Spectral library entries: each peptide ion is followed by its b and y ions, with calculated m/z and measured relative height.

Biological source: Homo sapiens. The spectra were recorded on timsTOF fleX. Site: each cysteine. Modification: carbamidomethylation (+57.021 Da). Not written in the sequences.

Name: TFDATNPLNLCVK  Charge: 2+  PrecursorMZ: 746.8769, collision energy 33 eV
1391.699 / 8 = y12
1247.573 / 39 = b11
1244.630 / 16 = y11
1129.603 / 31 = y10
1087.542 / 10 = b10
1058.566 / 49 = y9
974.458 / 39 = b9
957.519 / 40 = y8
860.415 / 49 = b8
843.476 / 55 = y7
747.331 / 49 = b7
746.423 / 48 = y6
650.278 / 44 = b6
633.339 / 44 = y5
536.235 / 65 = b5
519.296 / 57 = y4
435.187 / 64 = b4
406.212 / 100 = y3
364.150 / 44 = b3

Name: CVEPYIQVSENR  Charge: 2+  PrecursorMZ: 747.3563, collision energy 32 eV
1105.564 / 56 = y9
989.476 / 69 = b8
762.349 / 73 = b6
604.305 / 81 = y5
505.237 / 100 = y4
389.149 / 39 = b3

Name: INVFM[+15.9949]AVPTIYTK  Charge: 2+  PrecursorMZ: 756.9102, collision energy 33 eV
1285.686 / 49 = y11
1186.618 / 57 = y10
1039.549 / 41 = y9
892.514 / 77 = y8
791.412 / 100 = b7
722.408 / 74 = y6
692.344 / 89 = b6
621.307 / 79 = b5
411.224 / 85 = y3

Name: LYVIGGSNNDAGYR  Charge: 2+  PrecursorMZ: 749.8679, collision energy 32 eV
1222.581 / 24 = y12
1123.513 / 32 = y11
1010.429 / 100 = y10
953.407 / 65 = y9
809.354 / 61 = y7
581.268 / 84 = y5
466.241 / 99 = y4
376.223 / 64 = b3

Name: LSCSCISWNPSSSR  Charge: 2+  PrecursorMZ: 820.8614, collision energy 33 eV
1440.599 / 42 = y12
1280.569 / 25 = y11
1193.537 / 32 = y10
1108.455 / 45 = b9
1033.506 / 55 = y9
994.412 / 45 = b8
920.422 / 62 = y8
833.390 / 30 = y7
808.333 / 72 = b7
721.301 / 58 = b6
647.311 / 88 = y6
608.217 / 19 = b5
533.268 / 100 = y5
448.186 / 23 = b4
436.215 / 60 = y4